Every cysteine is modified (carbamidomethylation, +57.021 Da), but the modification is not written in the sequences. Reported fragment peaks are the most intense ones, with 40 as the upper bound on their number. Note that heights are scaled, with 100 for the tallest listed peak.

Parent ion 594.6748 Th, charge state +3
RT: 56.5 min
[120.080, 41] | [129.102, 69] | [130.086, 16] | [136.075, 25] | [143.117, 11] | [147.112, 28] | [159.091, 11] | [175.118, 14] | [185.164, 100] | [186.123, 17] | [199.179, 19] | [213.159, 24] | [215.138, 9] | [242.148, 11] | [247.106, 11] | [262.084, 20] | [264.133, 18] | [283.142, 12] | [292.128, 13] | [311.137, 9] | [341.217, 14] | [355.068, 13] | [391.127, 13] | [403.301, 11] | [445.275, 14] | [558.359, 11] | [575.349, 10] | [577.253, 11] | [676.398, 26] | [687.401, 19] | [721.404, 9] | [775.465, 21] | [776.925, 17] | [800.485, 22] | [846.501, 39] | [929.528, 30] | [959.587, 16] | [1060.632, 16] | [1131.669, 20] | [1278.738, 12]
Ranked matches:
1. VIQYFATIAVTGDKKK	0.99
Mods: none
Formula: C83H136N20O23
Calculated monoisotopic mass: 1781.0087 Da
Backbone bonds with an ion: 12 of 15
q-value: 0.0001
Measured neutral mass: 1781.003 Da
Peak assignments: y1 (147.112), y3 (403.301), y5 (575.349), y6 (676.398), y7 (775.465), y8 (846.501), y9 (959.587), y10 (1060.632), y11 (1131.669), y12 (1278.738), y13^2+ (721.404), b2 (213.159), b3 (341.217), y1-18 (129.102), y1-17 (130.086), y14-17^2+ (776.925), a2 (185.164), internal-TI (215.138), internal-IQ (242.148), internal-QY-28 (264.133), internal-YF-28 (283.142), internal-QY (292.128), internal-YF (311.137), imm. F (120.080), imm. Y (136.075)

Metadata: Organism(s): Mus musculus. The sample: strain: C57BL/6J; material: quadriceps muscle; extract: multiplexed kinase inhibitor bead enrichment. The protein sample was treated with trypsin for digestion. Peptides were fragmented with HCD and the spectra were recorded on Q Exactive HF.